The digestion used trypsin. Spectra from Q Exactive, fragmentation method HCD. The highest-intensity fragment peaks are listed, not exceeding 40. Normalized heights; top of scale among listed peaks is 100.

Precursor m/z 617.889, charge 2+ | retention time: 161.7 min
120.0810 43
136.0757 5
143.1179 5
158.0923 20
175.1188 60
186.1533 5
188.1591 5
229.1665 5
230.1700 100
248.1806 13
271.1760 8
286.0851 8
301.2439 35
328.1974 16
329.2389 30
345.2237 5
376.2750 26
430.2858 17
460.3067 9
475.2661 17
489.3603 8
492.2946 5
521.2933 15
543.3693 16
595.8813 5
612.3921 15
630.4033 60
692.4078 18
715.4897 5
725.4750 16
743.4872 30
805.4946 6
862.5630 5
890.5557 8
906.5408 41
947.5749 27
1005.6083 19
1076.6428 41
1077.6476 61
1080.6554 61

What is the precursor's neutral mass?
It is 1233.763 Da, since (m/z − 1.00728) × 2 gives that value.

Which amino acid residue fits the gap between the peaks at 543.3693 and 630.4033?
Here the gap is 87.0340, a match for serine (S) with its residue mass of 87.0320.

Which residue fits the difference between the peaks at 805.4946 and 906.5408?
Observed 101.0462, residue mass 101.0477, matched to threonine (T).

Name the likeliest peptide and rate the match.
#1 (tmt)-VTLSLFGLR [0.99]

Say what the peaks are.
230.1700 (tag ion), 175.1188 (y1), 630.4033 (b4), 120.0810 (imm(F)), 906.5408 (y8), 301.2439 (a1), 743.4872 (b5), 329.2389 (b1), 947.5749 (b7), 158.0923 (y1-NH3), 692.4078 (y6), 430.2858 (b2), 475.2661 (y4-NH3), 725.4750 (b5-H2O), 543.3693 (b3), 328.1974 (y3-NH3), 612.3921 (b4-H2O), 271.1760 (y2-NH3), 890.5557 (b6), 805.4946 (y7), 715.4897 (a5), 345.2237 (y3), 862.5630 (a6), 492.2946 (y4)